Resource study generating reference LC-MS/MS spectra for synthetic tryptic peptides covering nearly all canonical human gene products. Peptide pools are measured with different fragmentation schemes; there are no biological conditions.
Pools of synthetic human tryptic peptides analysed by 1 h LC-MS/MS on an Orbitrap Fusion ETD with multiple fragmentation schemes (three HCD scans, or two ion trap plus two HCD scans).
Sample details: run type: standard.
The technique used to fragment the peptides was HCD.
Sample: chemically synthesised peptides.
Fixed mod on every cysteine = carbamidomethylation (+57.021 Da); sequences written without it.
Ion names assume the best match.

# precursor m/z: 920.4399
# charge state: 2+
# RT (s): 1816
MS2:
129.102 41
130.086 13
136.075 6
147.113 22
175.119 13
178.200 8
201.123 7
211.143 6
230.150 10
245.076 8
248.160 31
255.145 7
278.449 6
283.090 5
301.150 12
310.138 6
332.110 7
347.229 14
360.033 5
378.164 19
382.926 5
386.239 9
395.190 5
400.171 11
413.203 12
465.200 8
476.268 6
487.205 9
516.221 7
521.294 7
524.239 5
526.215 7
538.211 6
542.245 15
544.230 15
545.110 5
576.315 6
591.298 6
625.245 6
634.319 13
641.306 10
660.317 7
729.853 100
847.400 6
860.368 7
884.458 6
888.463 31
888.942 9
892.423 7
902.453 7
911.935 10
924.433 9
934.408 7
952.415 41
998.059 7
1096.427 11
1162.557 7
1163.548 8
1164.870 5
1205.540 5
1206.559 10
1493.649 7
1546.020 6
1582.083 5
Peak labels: 147.11 = y1, 248.16 = y2, 347.23 = y3, 476.27 = y4, 591.30 = y5, 888.46 = y8, 1206.56 = y11, 301.15 = b3, 634.32 = b6, 952.42 = b9, 1162.56 = b11, 1493.65 = b14, 847.40 = b16^2, 129.10 = y1-18, 130.09 = y1-17, 230.15 = y2-18, 660.32 = y6-18, 934.41 = b9-18, 911.94 = parent-17^2, 332.11 = internal SDE, 413.20 = internal PLSD, 542.25 = internal PLSDE, 136.08 = immonium Y
Rank 1: KGDLGYCSAPLSDEVTK (near certain)
Chemical formula: C78H126N20O29S; Monoisotopic mass: 1838.8720 Da; Error: -3.7 ppm; Matched intensity: 45%; Bonds covered: 9 of 16; Neutral mass: 1838.865 Da